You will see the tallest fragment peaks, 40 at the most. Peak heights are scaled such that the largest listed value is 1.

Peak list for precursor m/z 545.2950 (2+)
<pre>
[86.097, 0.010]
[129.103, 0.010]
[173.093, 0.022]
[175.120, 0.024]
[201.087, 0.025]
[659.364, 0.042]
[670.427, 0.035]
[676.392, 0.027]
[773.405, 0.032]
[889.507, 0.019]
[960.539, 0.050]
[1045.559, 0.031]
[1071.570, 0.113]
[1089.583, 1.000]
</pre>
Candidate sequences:
* EAVNPTRFR 99%
Modifications: none; Monoisotopic mass: 1088.5727 Da; Mass error: +2.5 ppm; Backbone bonds with an ion: 4 of 8; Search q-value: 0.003; From protein: Ubiquitin carboxyl-terminal hydrolase 21 (USP21, Q9UK80); Protein positions: 276-284; Species: Homo sapiens; Neutral mass: 1088.575 Da; Order not shown by the fragments: V3-N4, P5-F8
Identified fragments: precursor = 1089.583, y8 = 960.539, y5-NH3 = 659.364, y6-NH3 = 773.405, y5 = 676.392, b2 = 201.087, y1 = 175.120, a2 = 173.093, y7 = 889.507

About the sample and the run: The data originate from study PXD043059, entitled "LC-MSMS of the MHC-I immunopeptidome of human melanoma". The sample is from Homo sapiens. Proteolytic digestion was not part of the sample preparation. Acquisition instrument: orbitrap.